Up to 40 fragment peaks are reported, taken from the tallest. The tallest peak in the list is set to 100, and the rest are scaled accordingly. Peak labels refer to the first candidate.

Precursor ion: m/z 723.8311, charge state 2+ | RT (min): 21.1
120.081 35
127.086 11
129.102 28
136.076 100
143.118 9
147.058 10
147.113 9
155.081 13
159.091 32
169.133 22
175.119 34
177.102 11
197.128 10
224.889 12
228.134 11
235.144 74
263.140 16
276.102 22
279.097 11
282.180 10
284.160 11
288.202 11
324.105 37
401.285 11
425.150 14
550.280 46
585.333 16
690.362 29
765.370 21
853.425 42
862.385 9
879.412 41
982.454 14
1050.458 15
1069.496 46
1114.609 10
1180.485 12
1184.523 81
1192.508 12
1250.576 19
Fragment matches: imm Y 136.076 | y9 1184.523 | a2 235.144 | y8 1069.496 | y6 853.425 | y1 175.119 | y5 690.362 | b2 263.140 | y7 982.454 | y2 288.202 | y3 401.285 | int(YD) 279.097
Suggested sequence: VYDSEYC[+71.0371]DILR
Conf.: 75%
Neutral mass: 1445.648 Da

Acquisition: Sample from Arabidopsis thaliana. Experimental condition: material: anthers; time: flower stage 12-15; extract: immunoprecipitate. Cleaved with trypsin. Instrument used: LTQ. Fragmentation used: HCD.